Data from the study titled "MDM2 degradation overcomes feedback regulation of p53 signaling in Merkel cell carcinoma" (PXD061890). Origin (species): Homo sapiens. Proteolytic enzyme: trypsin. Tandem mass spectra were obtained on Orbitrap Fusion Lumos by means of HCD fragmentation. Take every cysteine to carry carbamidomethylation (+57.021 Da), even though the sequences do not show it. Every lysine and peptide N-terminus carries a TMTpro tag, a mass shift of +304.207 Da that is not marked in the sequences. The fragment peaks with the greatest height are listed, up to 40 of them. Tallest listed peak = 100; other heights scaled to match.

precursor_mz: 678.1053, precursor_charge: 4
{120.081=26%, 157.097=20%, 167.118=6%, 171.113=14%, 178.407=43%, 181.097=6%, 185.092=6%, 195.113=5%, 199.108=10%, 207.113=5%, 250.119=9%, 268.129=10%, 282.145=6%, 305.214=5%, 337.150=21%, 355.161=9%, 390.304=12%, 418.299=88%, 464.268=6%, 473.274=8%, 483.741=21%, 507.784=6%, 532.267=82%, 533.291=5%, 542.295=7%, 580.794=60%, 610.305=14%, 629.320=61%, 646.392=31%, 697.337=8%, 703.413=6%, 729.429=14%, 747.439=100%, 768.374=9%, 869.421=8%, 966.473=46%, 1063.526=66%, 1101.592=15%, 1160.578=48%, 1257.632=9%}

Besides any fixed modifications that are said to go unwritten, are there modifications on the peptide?
None to report.

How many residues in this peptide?
The peptide is 23 residues long.

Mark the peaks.
120.081: imm. F
157.097: internal-SP-CO
167.118: internal-PP-CO
171.113: internal-TP-CO
181.097: internal-TP-H2O
185.092: internal-SP
195.113: internal-PP
199.108: internal-TP
282.145: internal-SPP
305.214: cleaved tag
390.304: a1
418.299: b1
483.741: y9++
532.267: y10++
580.794: y11++
610.305: y5
629.320: y12++
646.392: b3
697.337: y6
729.429: b4-H2O
747.439: b4
768.374: y7
869.421: y8
966.473: y9
1063.526: y10
1101.592: b8-H2O
1160.578: y11
1257.632: y12

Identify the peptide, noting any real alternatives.
1. IPMTPTSSFVSPPPPTASPHSNR (99%)

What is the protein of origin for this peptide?
Interferon regulatory factor 2-binding protein 2 (IRF2BP2, Q7Z5L9), residues 389 to 411.

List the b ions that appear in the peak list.
b1, b3 and b4.

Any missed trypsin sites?
None present.